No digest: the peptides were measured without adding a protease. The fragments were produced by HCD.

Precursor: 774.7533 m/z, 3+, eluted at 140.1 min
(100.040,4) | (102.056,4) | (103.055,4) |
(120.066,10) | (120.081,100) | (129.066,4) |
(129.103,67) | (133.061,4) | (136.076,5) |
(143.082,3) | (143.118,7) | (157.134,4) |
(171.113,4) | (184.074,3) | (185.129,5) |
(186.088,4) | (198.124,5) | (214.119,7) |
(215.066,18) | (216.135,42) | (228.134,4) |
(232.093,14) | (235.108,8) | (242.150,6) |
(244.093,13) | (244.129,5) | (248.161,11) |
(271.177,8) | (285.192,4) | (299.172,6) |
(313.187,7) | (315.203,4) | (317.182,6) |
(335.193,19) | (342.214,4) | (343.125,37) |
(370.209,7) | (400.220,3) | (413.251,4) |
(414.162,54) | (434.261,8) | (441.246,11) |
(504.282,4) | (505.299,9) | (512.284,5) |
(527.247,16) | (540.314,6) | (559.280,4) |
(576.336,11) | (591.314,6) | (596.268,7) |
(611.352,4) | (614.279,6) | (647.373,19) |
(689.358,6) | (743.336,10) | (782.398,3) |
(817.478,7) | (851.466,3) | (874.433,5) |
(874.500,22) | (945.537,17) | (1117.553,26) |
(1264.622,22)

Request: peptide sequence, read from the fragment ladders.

Charge 3+ and m/z 774.7533 put the neutral mass of the precursor at 2321.238 Da.

y ions read from the C-terminal end; the starting point is water plus a proton (19.018):
y1 120.066: +101.048 = T
y2 248.161: +128.095 = K
y3 335.193: +87.032 = S
y4 434.261: +99.068 = V
y5 505.299: +71.038 = A
y6 576.336: +71.037 = A
y7 647.373: +71.037 = A
y9 817.478: +170.105 = a gap that fits A + V, or G + L/I (order open)
y10 874.500: +57.022 = G
y11 945.537: +71.037 = A
Delta mass, final y ion to intact peptide (MH+): 1376.71 = residues left unassigned

Reading the b ions from the N-terminus, with a proton (1.007) as the start:
b1 100.040: +99.033 = G with the terminal +42.01
b2 215.066: +115.026 = D
b3 343.125: +128.059 = Q
b4 414.162: +71.037 = A
b5 527.247: +113.085 = L/I
b6 614.279: +87.032 = S
b8 874.433: +260.154 = a gap that fits F + L/I (order open)
b10 1117.553: +243.120 = a gap that fits D + K, or G + W, or R + S (order open)
b11 1264.622: +147.069 = F

From b 1264.622, y 945.537 and the neutral mass: 113.09 = L/I

Result: (+42.01)-GDQALS(260.154 Da)(243.120 Da)FLAG(170.105 Da)AAAVSKT, incomplete where a mass is shown. L is written for L/I.

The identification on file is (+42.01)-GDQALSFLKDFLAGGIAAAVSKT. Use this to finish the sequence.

FL accounts for the 260.154 gap (calc. 260.152).
KD accounts for the 243.120 gap (calc. 243.122).
GI accounts for the 170.105 gap (calc. 170.106).
Its calculated mass is 2321.227 Da, and the precursor gives 2321.238.

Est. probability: 99%
Annotated peaks: 100.04 -> b1; 102.06 -> y1-H2O; 120.07 -> y1; 120.08 -> Imm-F; 129.07 -> AG internal; 143.08 -> AA internal; 143.12 -> GI-CO internal; 157.13 -> AL-CO internal; 171.11 -> GI internal; 185.13 -> AL internal; 186.09 -> AGG internal; 198.12 -> SK-H2O internal; 214.12 -> AAA internal; 215.07 -> b2; 216.14 -> SK internal; 228.13 -> GGI internal; 235.11 -> SF internal; 242.15 -> LAG internal; 244.09 -> DQ internal; 244.13 -> KD internal; 248.16 -> y2; 299.17 -> LAGG internal; 313.19 -> QAL internal; 315.20 -> VSK internal; 317.18 -> y3-H2O; 335.19 -> y3; 343.13 -> b3; 400.22 -> QALS internal; 414.16 -> b4; 434.26 -> y4; 504.28 -> FLKD internal; 505.30 -> y5; 527.25 -> b5; 559.28 -> b10^2; 576.34 -> y6; 596.27 -> b6-H2O; 614.28 -> b6; 647.37 -> y7; 689.36 -> b12^2; 743.34 -> b7-H2O; 817.48 -> y9; 874.43 -> b8; 874.50 -> y10; 945.54 -> y11; 1117.55 -> b10; 1264.62 -> b11